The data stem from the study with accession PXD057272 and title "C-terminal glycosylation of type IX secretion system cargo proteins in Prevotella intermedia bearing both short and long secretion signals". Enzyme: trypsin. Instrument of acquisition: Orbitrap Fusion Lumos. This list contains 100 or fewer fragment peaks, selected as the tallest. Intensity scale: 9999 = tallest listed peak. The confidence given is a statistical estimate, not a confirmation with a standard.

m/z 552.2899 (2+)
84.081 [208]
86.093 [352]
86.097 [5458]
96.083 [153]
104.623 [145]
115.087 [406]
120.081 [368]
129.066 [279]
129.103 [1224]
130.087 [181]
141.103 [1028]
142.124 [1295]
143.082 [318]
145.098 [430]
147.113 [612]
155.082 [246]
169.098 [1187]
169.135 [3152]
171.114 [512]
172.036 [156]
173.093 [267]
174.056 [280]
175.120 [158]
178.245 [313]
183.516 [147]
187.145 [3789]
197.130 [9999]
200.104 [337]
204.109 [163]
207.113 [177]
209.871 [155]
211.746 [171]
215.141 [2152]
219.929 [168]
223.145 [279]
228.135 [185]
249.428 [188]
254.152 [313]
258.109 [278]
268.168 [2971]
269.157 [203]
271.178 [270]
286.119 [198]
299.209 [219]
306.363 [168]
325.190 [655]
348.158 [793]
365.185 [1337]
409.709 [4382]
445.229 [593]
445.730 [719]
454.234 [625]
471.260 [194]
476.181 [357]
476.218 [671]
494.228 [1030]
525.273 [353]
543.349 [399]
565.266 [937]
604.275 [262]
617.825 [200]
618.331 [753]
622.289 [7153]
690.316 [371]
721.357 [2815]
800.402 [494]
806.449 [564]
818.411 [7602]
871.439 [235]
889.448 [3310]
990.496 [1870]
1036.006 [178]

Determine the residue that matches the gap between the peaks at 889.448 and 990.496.
Subtraction gives 101.048, which matches the residue mass of threonine (T) (101.048).

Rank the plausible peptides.
#1 ITAPVGAEW[+31.9898]K (confidence 0.90)

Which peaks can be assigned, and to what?
84.08 = imm. K-NH3; 86.10 = imm. L/I; 129.07 = GA internal; 129.10 = y1-H2O; 130.09 = y1-NH3; 141.10 = AP-CO internal; 145.10 = TA-CO internal; 147.11 = y1; 155.08 = TA-H2O internal; 169.10 = AP internal; 173.09 = TA internal; 187.15 = a2; 197.13 = b2-H2O; 215.14 = b2; 228.14 = VGA internal; 254.15 = PVG internal; 258.11 = GAE internal; 268.17 = b3-H2O; 325.19 = APVG internal; 348.16 = y2-NH3; 365.19 = y2; 409.71 = y7^2; 445.23 = y8^2; 454.23 = PVGAE internal; 476.18 = GAEW[+31.9898] internal; 476.22 = y3-H2O; 494.23 = y3; 565.27 = y4; 604.28 = y5-H2O; 622.29 = y5; 721.36 = y6; 800.40 = y7-H2O; 818.41 = y7; 871.44 = y8-H2O; 889.45 = y8; 990.50 = y9

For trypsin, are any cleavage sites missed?
There are none.